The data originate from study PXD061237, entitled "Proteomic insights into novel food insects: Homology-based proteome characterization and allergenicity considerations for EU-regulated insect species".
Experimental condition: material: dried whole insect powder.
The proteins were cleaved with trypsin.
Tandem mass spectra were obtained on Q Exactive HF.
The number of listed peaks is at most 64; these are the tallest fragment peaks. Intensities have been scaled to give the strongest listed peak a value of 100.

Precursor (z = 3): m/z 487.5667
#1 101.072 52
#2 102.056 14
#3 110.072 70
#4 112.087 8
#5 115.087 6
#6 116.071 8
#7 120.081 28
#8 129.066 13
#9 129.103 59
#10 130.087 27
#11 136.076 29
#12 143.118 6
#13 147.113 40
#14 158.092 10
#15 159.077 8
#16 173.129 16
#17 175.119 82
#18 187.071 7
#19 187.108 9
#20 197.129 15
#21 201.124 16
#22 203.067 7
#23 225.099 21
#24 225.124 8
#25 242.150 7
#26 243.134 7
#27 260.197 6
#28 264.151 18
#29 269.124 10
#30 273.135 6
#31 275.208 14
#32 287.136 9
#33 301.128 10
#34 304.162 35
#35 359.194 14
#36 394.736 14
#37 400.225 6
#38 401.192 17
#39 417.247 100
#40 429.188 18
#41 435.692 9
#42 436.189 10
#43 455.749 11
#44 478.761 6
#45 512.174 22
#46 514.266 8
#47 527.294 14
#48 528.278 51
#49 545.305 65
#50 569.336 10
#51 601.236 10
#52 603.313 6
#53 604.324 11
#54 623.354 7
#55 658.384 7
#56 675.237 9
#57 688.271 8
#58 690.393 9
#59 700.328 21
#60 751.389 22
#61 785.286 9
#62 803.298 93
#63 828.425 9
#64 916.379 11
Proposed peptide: GAYHGDSDLQLER
ID confidence: almost certain, 99%
Could also be: n/a
Mods: none
Chemical formula: C61H93N19O23
Calculated mass: 1459.6692 Da
Precursor mass error: +6.2 ppm
Explained intensity: 61%
Bond coverage: 9 of 12
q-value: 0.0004
Observed mass: 1459.678 Da
Fragment annotation: 101.072 a2; 102.056 immonium E; 110.072 immonium H; 112.087 immonium R-NH3; 129.066 b2; 136.076 immonium Y; 158.092 y1-NH3; 175.119 y1; 203.067 int. DS; 225.124 int. LE-H2O; 242.150 int. LQ; 243.134 int. LE; 264.151 y4-H2O²⁺; 273.135 int. YH-CO; 287.136 y2-NH3; 301.128 int. YH; 304.162 y2; 401.192 a4; 417.247 y3; 429.188 b4; 527.294 y4-H2O; 528.278 y4-NH3; 545.305 y4; 601.236 b6; 658.384 y5; 688.271 b7; 785.286 b8-H2O; 803.298 b8; 916.379 b9